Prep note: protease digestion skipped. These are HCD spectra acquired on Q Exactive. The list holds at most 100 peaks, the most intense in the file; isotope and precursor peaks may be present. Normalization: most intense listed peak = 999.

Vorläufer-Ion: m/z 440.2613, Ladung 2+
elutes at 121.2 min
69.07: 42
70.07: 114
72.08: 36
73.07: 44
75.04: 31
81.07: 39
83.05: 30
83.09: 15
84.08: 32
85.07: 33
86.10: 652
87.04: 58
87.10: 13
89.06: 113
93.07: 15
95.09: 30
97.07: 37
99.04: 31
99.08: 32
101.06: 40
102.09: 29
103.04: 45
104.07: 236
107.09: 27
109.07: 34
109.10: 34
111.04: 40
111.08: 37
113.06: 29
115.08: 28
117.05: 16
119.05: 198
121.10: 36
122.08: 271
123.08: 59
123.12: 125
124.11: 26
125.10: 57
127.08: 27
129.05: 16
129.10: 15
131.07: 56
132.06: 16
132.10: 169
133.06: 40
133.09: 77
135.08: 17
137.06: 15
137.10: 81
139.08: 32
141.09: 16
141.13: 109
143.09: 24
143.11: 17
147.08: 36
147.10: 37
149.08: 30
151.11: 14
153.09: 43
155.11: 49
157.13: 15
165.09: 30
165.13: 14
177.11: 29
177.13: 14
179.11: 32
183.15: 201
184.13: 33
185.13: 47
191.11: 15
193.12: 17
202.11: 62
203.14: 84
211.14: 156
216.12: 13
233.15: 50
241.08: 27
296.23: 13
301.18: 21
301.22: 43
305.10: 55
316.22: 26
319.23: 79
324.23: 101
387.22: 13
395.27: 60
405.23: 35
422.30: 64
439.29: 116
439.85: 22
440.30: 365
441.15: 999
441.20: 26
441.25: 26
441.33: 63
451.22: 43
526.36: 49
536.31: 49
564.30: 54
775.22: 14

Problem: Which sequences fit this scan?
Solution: (pyro)-QEIPIIAL (confidence 0.98)

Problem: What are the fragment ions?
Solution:
70.07 Imm-P
86.10 Imm-L/I
87.10 Imm-L/I iso1
132.10 y1
185.13 y2-H2O
203.14 y2
241.08 b2
316.22 y3
324.23 int(IPI)
395.27 int(PIIA)
451.22 b4
526.36 y5
536.31 a5
564.30 b5

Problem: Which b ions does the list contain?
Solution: b2, b4 and b5.